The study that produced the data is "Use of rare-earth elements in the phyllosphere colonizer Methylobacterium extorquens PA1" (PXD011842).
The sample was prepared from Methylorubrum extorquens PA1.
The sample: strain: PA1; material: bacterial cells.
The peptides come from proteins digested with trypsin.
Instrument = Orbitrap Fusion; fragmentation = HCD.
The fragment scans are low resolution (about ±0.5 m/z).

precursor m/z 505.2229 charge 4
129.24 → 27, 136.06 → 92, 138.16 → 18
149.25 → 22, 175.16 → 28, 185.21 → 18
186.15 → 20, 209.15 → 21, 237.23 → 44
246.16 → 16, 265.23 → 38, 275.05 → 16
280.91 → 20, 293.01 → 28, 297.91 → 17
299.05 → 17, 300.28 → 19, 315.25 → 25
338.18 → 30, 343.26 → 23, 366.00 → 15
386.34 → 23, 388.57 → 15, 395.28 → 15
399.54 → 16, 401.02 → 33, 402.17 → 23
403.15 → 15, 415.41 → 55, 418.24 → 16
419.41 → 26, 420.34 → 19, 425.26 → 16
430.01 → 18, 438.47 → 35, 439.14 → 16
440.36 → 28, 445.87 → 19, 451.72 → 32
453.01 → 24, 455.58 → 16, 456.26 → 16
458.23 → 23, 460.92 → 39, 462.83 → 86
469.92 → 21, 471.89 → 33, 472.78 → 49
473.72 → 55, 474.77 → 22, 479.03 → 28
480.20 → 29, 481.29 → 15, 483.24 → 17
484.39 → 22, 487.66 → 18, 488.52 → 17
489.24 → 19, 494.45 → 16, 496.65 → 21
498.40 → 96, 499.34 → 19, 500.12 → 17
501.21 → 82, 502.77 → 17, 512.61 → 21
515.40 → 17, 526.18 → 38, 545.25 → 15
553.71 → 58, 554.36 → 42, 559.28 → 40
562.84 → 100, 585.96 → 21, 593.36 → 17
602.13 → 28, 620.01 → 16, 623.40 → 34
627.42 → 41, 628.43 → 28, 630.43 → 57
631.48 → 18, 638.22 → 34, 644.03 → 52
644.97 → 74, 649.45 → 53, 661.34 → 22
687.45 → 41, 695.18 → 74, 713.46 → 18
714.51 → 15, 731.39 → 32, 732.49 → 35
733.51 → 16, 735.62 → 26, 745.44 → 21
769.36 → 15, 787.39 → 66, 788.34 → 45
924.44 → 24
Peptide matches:
#1 ASRGEETYEAHC(cam)TSTYR (99%)
Chemical formula: C82H124N26O32S; Precursor error: +1.4 ppm; Backbone bonds with an ion: 11 of 16; Neutral mass: 2016.862 Da
Explained peaks: 562.84 y9 2+, 498.40 y8 2+ or b13 3+, 136.06 imm. Y, 695.18 y11 2+, 787.39 y6, 630.43 b6, 627.42 y5, 526.18 y4, 731.39 b7, 338.18 y2, 175.16 y1, 315.25 b3, 924.44 y7, 512.61 b9 2+, 631.48 b6 isotope, 483.24 b5-H2O